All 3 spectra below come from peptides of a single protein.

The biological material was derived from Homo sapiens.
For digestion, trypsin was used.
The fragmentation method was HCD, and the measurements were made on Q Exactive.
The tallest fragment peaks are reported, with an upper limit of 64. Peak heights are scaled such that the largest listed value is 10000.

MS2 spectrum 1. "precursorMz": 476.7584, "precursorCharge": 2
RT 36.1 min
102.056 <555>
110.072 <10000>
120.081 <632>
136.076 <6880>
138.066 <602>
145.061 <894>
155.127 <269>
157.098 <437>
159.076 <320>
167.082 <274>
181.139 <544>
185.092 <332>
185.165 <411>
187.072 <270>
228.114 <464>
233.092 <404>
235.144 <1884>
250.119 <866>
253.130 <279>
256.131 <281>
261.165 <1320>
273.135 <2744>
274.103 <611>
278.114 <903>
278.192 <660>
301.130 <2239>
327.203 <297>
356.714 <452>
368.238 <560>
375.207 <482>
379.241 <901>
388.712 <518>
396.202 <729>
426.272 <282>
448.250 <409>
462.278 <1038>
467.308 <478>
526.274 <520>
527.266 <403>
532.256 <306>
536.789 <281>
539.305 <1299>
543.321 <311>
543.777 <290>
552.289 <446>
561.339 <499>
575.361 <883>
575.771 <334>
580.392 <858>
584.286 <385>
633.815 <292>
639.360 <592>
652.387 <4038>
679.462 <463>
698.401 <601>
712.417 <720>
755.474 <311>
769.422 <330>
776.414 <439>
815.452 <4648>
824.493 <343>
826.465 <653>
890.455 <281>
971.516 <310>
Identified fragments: 181.139 y1; 278.192 y2; 539.305 y4; 652.387 y5; 815.452 y6; 301.130 b2; 261.165 y2-NH3; 375.207 y3-NH3; 396.202 b3-H2O; 273.135 a2; 110.072 H immonium; 120.081 F immonium; 136.076 Y immonium
Proposed peptide: HYIFNPR[Label:13C(6)] (99%)

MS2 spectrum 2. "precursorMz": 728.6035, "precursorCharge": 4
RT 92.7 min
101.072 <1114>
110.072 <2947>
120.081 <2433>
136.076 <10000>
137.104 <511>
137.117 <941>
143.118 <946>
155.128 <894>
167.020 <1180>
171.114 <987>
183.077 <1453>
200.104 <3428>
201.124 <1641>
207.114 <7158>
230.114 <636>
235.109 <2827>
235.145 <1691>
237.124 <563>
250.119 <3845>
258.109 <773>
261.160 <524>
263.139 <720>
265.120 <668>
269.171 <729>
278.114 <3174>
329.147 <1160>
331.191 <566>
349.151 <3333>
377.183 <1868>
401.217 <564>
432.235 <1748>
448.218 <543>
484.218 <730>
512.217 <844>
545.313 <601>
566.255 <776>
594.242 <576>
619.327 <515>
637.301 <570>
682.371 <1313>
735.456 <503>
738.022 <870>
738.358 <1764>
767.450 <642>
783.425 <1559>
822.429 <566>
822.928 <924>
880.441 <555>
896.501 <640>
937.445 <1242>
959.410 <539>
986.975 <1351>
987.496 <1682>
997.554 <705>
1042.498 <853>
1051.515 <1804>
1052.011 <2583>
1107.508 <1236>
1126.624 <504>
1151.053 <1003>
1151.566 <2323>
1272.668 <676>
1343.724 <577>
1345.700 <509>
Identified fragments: 155.128 y1; 269.171 y2; 432.235 y3; 545.313 y4; 682.371 y5; 783.425 y6; 896.501 y7; 997.554 y8; 1272.668 y10; 1343.724 y11; 822.429 y13++; 937.445 y15++; 986.975 y16++; 1051.515 y17++; 1151.053 y19++; 235.109 b2; 349.151 b3; 512.217 b4; 137.117 y1-H2O; 1042.498 y17-H2O++; 207.114 a2; 484.218 a4; 143.118 internal VA-CO; 171.114 internal VA; 200.104 internal AQ; 230.114 internal QT; 235.145 internal YV-CO; 250.119 internal YN-CO; 258.109 internal QE; 263.139 internal YV; 278.114 internal YN; 329.147 internal AQE; 377.183 internal NYV; 448.218 internal NYVA; 101.072 Q immonium; 110.072 H immonium; 120.081 F immonium; 136.076 Y immonium; 822.928 y13++ 13C; 1052.011 y17++ 13C
Proposed peptide: AYNYVAQEVDDYHAFQTLTHIYNK[Label:13C(6)15N(2)] (99%)

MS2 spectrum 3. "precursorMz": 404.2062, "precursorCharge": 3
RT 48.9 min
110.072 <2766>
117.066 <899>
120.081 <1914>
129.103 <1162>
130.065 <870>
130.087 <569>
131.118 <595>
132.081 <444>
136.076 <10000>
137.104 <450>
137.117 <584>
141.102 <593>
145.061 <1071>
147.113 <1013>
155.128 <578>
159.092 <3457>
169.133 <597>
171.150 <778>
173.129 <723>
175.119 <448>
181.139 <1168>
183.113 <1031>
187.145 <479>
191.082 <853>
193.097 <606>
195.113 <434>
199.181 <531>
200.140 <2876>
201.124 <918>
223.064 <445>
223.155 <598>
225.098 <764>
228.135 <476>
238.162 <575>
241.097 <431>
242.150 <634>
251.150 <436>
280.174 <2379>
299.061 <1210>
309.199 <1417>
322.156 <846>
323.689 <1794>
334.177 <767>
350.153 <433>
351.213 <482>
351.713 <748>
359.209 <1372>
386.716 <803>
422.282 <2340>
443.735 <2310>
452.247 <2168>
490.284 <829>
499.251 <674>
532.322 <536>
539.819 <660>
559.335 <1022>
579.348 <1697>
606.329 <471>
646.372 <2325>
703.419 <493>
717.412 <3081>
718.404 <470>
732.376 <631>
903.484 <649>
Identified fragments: 181.139 y1; 238.162 y2; 309.199 y3; 422.282 y4; 559.335 y5; 280.174 y5++; 646.372 y6; 323.689 y6++; 717.412 y7; 359.209 y7++; 903.484 y8; 452.247 y8++; 145.061 b2; 443.735 y8-NH3++; 117.066 a2; 223.155 internal HL-CO; 225.098 internal SH; 242.150 internal LAG; 251.150 internal HL; 322.156 internal YW-CO; 350.153 internal YW; 110.072 H immonium; 136.076 Y immonium; 159.092 W immonium
Proposed peptide: SGYWASHLAGR[Label:13C(6)] (99%)

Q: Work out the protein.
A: UDP-glucose:glycoprotein glucosyltransferase 1 (UGGT1, Q9NYU2).